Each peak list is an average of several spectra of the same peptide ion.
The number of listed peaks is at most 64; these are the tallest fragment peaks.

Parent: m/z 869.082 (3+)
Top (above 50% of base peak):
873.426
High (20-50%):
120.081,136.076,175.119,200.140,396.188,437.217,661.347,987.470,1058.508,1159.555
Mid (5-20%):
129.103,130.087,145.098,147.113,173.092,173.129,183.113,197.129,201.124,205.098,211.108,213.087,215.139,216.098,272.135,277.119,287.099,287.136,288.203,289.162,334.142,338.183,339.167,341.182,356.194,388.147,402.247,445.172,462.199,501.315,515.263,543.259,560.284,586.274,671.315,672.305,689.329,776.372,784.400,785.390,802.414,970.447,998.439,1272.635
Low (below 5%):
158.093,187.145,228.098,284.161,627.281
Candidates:
1. QVQGFEIN(deam)GNTGSLTANPDC(cam)VINR (confidence 0.75)
2. QVQGFEINGN(deam)TGSLTANPDC(cam)VINR (confidence 0.25)
These differ only in where the modification sits.
Source protein: Penicillin-binding protein activator LpoA (lpoA, P45464) | Protein positions: 639-662 | Protein's organism: Escherichia coli
Marked peaks under the best match: 120.081 = imm. F, 145.098 = internal TA-CO, 158.093 = y1-NH3, 173.092 = internal TA, 173.129 = internal SL-CO, 175.119 = y1, 183.113 = internal SL-H2O, 187.145 = internal LT-CO, 197.129 = internal LT-H2O, 200.140 = a2, 201.124 = internal SL, 205.098 = internal GF, 211.108 = b2-NH3, 213.087 = internal PD, 215.139 = internal LT, 216.098 = internal NT, 272.135 = y2-NH3, 277.119 = internal FE, 287.099 = internal N(deam)GN, 287.136 = internal TAN, 289.162 = y2, 334.142 = internal GFE, 338.183 = b3-H2O, 339.167 = b3-NH3, 356.194 = b3, 388.147 = internal N(deam)GNT, 396.188 = b4-NH3, 402.247 = y3, 437.217 = y7++, 462.199 = internal QGFE, 501.315 = y4, 543.259 = b5-NH3, 560.284 = b5, 661.347 = y5, 671.315 = b6-H2O, 672.305 = b6-NH3, 689.329 = b6, 776.372 = y6, 784.400 = b7-H2O, 785.390 = b7-NH3, 802.414 = b7, 873.426 = y7, 970.447 = y8-NH3, 987.470 = y8, 1058.508 = y9, 1159.555 = y10, 1272.635 = y11

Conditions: Species of origin: Escherichia coli. Fragmentation used: HCD.